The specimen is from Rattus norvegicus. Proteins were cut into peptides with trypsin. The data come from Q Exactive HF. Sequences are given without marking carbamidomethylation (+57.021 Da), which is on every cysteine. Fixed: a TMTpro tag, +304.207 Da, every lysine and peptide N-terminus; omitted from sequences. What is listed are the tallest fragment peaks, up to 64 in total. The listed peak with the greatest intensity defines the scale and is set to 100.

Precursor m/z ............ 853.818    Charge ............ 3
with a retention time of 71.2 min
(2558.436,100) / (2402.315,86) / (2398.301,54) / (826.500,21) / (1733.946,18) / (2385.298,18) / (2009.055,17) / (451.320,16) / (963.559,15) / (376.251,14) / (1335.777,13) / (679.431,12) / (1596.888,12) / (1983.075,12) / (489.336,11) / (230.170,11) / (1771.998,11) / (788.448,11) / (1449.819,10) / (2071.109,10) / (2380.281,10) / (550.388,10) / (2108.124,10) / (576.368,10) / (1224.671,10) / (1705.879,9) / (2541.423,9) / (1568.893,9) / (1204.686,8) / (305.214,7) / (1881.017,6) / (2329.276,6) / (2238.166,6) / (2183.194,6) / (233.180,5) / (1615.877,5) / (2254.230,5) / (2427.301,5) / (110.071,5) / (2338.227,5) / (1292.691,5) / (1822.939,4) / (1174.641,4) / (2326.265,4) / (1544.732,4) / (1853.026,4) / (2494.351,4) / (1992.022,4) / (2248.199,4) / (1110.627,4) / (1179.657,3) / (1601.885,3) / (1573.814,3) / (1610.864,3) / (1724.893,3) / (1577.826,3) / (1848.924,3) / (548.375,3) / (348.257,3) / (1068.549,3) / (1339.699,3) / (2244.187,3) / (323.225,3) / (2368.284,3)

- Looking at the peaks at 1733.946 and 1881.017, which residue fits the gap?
  A gap of 147.071 fits phenylalanine (F), residue mass 147.068.

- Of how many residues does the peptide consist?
  Residues: 14.

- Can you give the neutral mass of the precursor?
  It comes to 2558.432 Da, via (m/z − 1.00728) × 3.

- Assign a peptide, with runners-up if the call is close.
  AISPDKDNFHFEVK
Reliability: 99%

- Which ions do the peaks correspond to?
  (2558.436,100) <unassigned> / (2402.315,86) <unassigned> / (2398.301,54) <unassigned> / (826.500,21) <y(4)> / (1733.946,18) <b(10)> / (2385.298,18) <unassigned> / (2009.055,17) <unassigned> / (451.320,16) <y(1)> / (963.559,15) <y(5)> / (376.251,14) <b(1)> / (1335.777,13) <b(7)> / (679.431,12) <y(3)> / (1596.888,12) <b(9)> / (1983.075,12) <unassigned> / (489.336,11) <b(2)> / (230.170,11) <unassigned> / (1771.998,11) <y(9)> / (788.448,11) <b(5)> / (1449.819,10) <b(8)> / (2071.109,10) <y(12)> / (2380.281,10) <unassigned> / (550.388,10) <y(2)> / (2108.124,10) <unassigned> / (576.368,10) <b(3)> / (1224.671,10) <y(7)> / (1705.879,9) <unassigned> / (2541.423,9) <unassigned> / (1568.893,9) <a(9)> / (1204.686,8) <unassigned> / (305.214,7) <cleaved tag> / (1881.017,6) <b(11)> / (2329.276,6) <unassigned> / (2238.166,6) <unassigned> / (2183.194,6) <unassigned> / (233.180,5) <unassigned> / (1615.877,5) <unassigned> / (2254.230,5) <unassigned> / (2427.301,5) <unassigned> / (110.071,5) <H immonium> / (2338.227,5) <unassigned> / (1292.691,5) <unassigned> / (1822.939,4) <unassigned> / (1174.641,4) <unassigned> / (2326.265,4) <unassigned> / (1544.732,4) <unassigned> / (1853.026,4) <a(11)> / (2494.351,4) <unassigned> / (1992.022,4) <unassigned> / (2248.199,4) <unassigned> / (1110.627,4) <y(6)> / (1179.657,3) <unassigned> / (1601.885,3) <unassigned> / (1573.814,3) <unassigned> / (1610.864,3) <unassigned> / (1724.893,3) <unassigned> / (1577.826,3) <unassigned> / (1848.924,3) <unassigned> / (548.375,3) <a(3)> / (348.257,3) <a(1)> / (1068.549,3) <unassigned> / (1339.699,3) <y(8)> / (2244.187,3) <unassigned> / (323.225,3) <unassigned> / (2368.284,3) <unassigned>